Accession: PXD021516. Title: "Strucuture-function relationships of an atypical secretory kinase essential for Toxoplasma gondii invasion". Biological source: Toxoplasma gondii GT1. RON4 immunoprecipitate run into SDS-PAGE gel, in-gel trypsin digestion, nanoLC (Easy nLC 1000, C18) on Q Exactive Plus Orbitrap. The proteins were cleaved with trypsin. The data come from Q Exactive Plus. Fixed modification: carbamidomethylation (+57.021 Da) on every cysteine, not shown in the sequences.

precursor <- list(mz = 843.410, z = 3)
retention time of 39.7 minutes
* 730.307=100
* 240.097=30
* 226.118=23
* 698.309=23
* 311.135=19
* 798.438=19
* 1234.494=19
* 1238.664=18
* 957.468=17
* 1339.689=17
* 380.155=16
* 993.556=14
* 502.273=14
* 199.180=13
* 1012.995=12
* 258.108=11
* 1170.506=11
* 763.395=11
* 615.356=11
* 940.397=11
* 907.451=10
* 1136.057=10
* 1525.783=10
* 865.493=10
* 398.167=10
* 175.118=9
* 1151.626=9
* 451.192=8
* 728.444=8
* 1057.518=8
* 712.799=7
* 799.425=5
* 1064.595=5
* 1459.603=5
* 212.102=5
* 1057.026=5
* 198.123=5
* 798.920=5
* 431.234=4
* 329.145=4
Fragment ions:
175.118 → y1
240.097 → b2-H2O
258.108 → b2
311.135 → b3-H2O
329.145 → b3
398.167 → b4-H2O
431.234 → y3
502.273 → y4
615.356 → y5
698.309 → b7-H2O
728.444 → y6
763.395 → y14²⁺
798.920 → y15²⁺
799.425 → y15²⁺ iso1
865.493 → y7
957.468 → y18²⁺
993.556 → y9
1012.995 → y19-NH3²⁺
1057.026 → y20²⁺
1057.518 → y20²⁺ iso1
1064.595 → y10
1136.057 → y22²⁺
1151.626 → y11
1238.664 → y12
1525.783 → y14
Possible peptides:
1) EQASAQTESAWTSSAGAHLLAQQR [0.99]
Mods: none; Molecular formula: C105H166N34O39; Matched intensity: 51%; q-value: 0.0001; Protein's organism: Toxoplasma gondii; Neutral mass: 2527.208 Da; Residues the ladder does not order: E1-Q2, A5-Q6, T7-S9, W11-T12, G16-A17